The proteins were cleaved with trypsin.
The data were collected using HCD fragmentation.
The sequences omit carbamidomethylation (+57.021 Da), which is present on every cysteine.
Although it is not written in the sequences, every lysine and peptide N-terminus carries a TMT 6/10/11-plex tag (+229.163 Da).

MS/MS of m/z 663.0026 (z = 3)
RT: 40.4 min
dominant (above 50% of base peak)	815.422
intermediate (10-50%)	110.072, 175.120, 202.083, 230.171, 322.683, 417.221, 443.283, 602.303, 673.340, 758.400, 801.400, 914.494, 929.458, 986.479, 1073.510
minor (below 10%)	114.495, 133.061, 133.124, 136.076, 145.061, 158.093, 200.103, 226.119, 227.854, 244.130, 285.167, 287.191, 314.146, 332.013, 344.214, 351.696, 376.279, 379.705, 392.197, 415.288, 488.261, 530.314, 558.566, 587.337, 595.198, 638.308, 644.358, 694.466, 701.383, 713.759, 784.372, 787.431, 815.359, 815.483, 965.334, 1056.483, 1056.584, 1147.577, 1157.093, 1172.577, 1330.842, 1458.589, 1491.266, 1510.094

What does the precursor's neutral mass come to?
Result 1985.986 Da; calc: (m/z − 1.00728) × 3.

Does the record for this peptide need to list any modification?
Nope.

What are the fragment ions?
145.061: internal SG, 158.093: y1-NH3, 175.120: y1, 200.103: internal AQ, 202.083: internal SGG, 226.119: internal GVS-H2O, 230.171: cleaved tag, 244.130: internal GVS, 287.191: b1, 314.146: internal QAN, 344.214: b2, 415.288: a3, 417.221: y4, 443.283: b3, 488.261: y5, 530.314: b4, 587.337: b5, 602.303: y6, 644.358: b6, 673.340: y7, 701.383: b7, 758.400: b8, 784.372: y8-NH3, 787.431: a9, 801.400: y8, 815.422: b9, 914.494: b10, 929.458: y10, 986.479: y11, 1056.483: y12-NH3, 1073.510: y12, 1172.577: y13

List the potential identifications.
GGVSGGGGGVSGGAQANAGQGR
How sure: 99%

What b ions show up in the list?
b1, b2, b3, b4, b5, b6, b7, b8, b9 and b10.

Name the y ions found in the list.
y1, y4, y5, y6, y7, y8, y10, y11, y12 and y13.

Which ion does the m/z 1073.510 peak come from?
Peak at m/z 1073.510, assigned y12: the last 12 residues (SGGAQANAGQGR), charge 1+.

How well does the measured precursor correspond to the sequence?
The calculated m/z comes out at 663.0016, for an error of +1.5 ppm.